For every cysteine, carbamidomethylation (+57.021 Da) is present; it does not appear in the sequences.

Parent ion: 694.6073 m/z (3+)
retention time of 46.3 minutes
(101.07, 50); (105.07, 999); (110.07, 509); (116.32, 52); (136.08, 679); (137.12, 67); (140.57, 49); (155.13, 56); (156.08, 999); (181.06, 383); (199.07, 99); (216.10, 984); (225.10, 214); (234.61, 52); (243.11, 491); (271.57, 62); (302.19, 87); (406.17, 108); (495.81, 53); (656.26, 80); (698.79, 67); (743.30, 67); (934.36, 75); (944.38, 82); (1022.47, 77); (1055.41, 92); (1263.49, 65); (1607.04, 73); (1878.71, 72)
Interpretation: SQYDYTDHQNSSSYYSH
How sure: very likely
Explained intensity: 66%
Bond coverage: 7 of 16
Source protein: Transcription factor SOX-9 (SOX9, P48436)
Protein's organism: Homo sapiens
Measured neutral mass: 2080.800 Da
Residues the ladder does not order: S1-Q2, Y3-Q9, N10-S11, S13-Y14
Fragment annotation:
156.08 y_1
216.10 b_2
136.08 Y immonium
110.07 H immonium
243.11 y_2
225.10 y_2-H2O
406.17 y_3
199.07 b_2-NH3
1055.41 y_9-NH3
944.38 y_8
656.26 y_5
743.30 y_6
101.07 Q immonium

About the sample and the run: In terms of species, the sample is from Homo sapiens. Method used for fragmentation: HCD.